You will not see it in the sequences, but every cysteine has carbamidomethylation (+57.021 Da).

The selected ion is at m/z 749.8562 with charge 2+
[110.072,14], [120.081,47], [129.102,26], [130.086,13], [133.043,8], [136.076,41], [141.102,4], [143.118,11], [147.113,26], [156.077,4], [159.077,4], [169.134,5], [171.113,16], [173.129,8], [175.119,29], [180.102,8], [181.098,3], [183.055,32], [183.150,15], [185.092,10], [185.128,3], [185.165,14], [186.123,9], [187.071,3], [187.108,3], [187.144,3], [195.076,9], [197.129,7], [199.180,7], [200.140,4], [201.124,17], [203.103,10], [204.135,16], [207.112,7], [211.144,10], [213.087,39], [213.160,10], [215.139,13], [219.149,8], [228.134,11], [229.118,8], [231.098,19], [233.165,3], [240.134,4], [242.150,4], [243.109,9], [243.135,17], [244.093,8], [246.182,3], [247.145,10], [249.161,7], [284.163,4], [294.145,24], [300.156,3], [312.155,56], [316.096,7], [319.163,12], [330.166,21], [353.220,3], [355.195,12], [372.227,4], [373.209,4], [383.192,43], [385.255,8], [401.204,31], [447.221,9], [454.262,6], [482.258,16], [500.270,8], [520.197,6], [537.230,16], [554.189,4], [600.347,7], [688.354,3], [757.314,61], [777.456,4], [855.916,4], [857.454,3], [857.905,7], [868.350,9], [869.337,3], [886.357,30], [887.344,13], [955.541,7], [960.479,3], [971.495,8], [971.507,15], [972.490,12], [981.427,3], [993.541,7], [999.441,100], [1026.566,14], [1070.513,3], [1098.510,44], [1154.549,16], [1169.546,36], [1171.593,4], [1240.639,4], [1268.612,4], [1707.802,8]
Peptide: ETVAVLEGYW[Dioxidation]DGK (confidence 0.90)
Modified residues: dioxidation on W10
Intensity explained: 61%
Backbone bonds with an ion: 10 of 12
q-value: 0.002
Interpreted peaks: 147.113 -> y1, 204.135 -> y2, 319.163 -> y3, 537.230 -> y4, 757.314 -> y6, 886.357 -> y7, 999.441 -> y8, 1098.510 -> y9, 1169.546 -> y10, 1268.612 -> y11, 231.098 -> b2, 330.166 -> b3, 401.204 -> b4, 500.270 -> b5, 129.102 -> y1-H2O, 130.086 -> y1-NH3, 186.123 -> y2-H2O, 187.108 -> y2-NH3, 868.350 -> y7-H2O, 869.337 -> y7-NH3, 981.427 -> y8-H2O, 213.087 -> b2-H2O, 312.155 -> b3-H2O, 383.192 -> b4-H2O, 482.258 -> b5-H2O, 203.103 -> a2, 373.209 -> a4, 143.118 -> internal VA-CO, 159.077 -> internal EG-CO, 171.113 -> internal VA, 173.129 -> internal TV-CO, 185.165 -> internal VL-CO, 187.071 -> internal EG, 201.124 -> internal TV, 213.160 -> internal VL, 215.139 -> internal LE-CO, 243.135 -> internal LE, 300.156 -> internal LEG, 554.189 -> internal GYW[Dioxidation]D, 136.076 -> imm. Y

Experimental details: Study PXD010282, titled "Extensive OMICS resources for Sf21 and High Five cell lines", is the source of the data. The study's record names Spodoptera frugiperda and Trichoplusia ni. The enzyme used for digestion was trypsin. Peaks come from MaxQuant's processed lists, in which most multiply charged fragments are given as 1+.